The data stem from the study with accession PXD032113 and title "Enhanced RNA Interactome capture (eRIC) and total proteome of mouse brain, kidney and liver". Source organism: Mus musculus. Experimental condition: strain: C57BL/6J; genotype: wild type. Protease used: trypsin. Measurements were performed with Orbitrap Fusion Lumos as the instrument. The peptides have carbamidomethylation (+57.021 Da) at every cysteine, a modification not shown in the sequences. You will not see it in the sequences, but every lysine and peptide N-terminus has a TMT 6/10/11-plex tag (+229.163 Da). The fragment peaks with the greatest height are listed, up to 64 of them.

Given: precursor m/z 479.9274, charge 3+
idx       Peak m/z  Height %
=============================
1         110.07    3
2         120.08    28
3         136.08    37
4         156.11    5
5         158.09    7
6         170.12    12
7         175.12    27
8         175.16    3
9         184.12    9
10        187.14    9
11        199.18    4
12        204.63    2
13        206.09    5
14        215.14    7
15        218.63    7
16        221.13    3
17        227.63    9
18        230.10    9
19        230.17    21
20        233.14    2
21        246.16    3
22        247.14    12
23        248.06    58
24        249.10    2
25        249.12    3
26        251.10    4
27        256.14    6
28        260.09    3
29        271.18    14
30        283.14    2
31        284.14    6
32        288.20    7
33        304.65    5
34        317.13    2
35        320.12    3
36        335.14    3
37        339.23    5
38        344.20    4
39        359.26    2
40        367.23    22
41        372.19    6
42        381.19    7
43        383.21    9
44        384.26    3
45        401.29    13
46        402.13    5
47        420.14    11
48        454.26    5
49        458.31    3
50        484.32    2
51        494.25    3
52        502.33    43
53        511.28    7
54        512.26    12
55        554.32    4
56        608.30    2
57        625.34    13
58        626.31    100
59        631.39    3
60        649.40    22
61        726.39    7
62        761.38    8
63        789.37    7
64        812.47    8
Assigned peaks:
y1	175.12
y2	288.20
y3	401.29
y4	502.33
y5	649.40
y6	812.47
b1	367.23
b1(2+)	184.12
b2	454.26
b2(2+)	227.63
b3	511.28
b3(2+)	256.14
b4	626.31
b5	789.37
y1-NH3	158.09
y2-NH3	271.18
y3-NH3	384.26
y4-H2O	484.32
y5-H2O	631.39
b2-H2O(2+)	218.63
b3-H2O(2+)	247.14
b4-H2O	608.30
b4-H2O(2+)	304.65
a1	339.23
a5	761.38
internal TL-CO	187.14
internal TL	215.14
internal FT-CO	221.13
internal FT	249.12
internal SGD	260.09
immonium H	110.07
immonium F	120.08
immonium Y	136.08
whole tag	230.17
Proposed peptide: HSGDYFTLLR - 0.99
PTMs: only the fixed ones
Calculated mass: 1436.7615 Da
Precursor mass error: -0.8 ppm
Bond coverage: 9 of 9
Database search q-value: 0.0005
From protein: Ubiquitin carboxyl-terminal hydrolase 9X (Usp9x, P70398)
Protein positions: 1371-1380
Precursor neutral mass: 1436.760 Da